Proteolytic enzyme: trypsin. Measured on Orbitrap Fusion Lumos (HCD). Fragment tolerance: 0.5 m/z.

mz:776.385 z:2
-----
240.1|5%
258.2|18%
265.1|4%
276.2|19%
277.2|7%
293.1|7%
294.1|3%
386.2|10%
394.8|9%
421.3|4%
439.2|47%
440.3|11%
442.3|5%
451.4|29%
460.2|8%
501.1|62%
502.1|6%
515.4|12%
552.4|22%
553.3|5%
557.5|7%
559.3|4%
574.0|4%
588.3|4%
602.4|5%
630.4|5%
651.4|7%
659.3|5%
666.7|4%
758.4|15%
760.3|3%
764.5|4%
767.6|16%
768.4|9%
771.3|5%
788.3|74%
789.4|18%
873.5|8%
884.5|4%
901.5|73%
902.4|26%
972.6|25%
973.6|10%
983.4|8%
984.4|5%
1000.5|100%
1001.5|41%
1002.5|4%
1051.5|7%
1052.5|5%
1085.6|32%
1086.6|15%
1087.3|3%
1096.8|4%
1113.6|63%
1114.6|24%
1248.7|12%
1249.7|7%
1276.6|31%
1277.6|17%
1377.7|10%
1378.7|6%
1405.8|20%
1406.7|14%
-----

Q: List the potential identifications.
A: RNDDSAEIVIYEK, probability 0.99

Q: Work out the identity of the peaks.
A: [(276.2, "y2+"), (439.2, "y3+"), (552.4, "y4+"), (651.4, "y5+"), (764.5, "y6+"), (1051.5, "y9+"), (386.2, "b3+"), (588.3, "b5+"), (659.3, "b6+"), (788.3, "b7+"), (394.8, "b7++"), (901.5, "b8+"), (451.4, "b8++"), (1000.5, "b9+"), (1113.6, "b10+"), (1276.6, "b11+"), (1405.8, "b12+"), (258.2, "y2-H2O+"), (421.3, "y3-H2O+"), (771.3, "b7-NH3+"), (884.5, "b8-NH3+"), (983.4, "b9-NH3+"), (760.3, "a7+"), (873.5, "a8+"), (1085.6, "a10+"), (1248.7, "a11+"), (501.1, "b9++ or b4+"), (1377.7, "y12-H2O+ or a12+"), (767.6, "precursor-H2O++"), (440.3, "y3+ M+1"), (553.3, "y4+ M+1"), (789.4, "b7+ M+1"), (902.4, "b8+ M+1"), (984.4, "b9-NH3+ M+1"), (1001.5, "b9+ M+1"), (1052.5, "y9+ M+1"), (1114.6, "b10+ M+1"), (1277.6, "b11+ M+1"), (1406.7, "b12+ M+1")]